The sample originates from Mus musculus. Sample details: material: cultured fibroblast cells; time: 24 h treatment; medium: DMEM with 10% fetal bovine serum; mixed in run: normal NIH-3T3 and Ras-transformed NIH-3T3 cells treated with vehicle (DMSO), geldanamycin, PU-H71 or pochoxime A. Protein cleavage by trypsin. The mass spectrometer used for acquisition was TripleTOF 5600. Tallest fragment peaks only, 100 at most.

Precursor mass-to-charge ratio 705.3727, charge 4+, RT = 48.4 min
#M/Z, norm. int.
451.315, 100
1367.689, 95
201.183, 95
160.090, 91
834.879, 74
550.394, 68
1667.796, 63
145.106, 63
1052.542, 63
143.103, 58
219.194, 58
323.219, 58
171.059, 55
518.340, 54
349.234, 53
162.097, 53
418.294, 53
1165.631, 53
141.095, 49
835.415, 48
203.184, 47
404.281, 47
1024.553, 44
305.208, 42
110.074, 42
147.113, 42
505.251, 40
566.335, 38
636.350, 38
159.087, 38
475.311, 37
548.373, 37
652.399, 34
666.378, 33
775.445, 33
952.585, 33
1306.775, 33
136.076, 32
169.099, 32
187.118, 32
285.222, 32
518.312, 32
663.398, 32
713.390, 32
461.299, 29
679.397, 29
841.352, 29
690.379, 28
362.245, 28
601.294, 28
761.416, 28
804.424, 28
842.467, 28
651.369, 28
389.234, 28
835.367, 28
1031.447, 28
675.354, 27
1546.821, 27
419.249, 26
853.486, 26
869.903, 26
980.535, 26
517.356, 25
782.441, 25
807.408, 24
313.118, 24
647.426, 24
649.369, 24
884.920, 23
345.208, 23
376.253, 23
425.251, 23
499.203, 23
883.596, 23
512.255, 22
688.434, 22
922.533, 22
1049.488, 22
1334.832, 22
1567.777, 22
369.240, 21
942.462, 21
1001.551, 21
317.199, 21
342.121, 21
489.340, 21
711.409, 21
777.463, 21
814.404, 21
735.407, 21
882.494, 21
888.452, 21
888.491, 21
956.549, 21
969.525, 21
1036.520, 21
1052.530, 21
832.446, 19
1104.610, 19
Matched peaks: 451.32 (y1), 550.39 (y2), 952.59 (y6), 419.25 (b1), 690.38 (b3), 804.42 (b5), 1052.54 (b7), 1165.63 (b8), 1367.69 (b10), 834.88 (b13++), 888.45 (b6-NH3), 675.35 (b10-H2O++)
Ranking:
* (itraq8)-NRDGGTFISDADDVVSAMIVK(itraq8) (almost certain)
Mods: an iTRAQ 8-plex tag on the N-terminus and an iTRAQ 8-plex tag on K21 | Chemical formula: C107[13C]14H200N32[15N]2O40S | Monoisotopic mass: 2817.4792 Da | Precursor mass error: -6.2 ppm | Matched intensity: 18% | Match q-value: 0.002 | Stretches of unproven order: R2-D3, T6-F7, S9-D10, A11-D13, S16-I19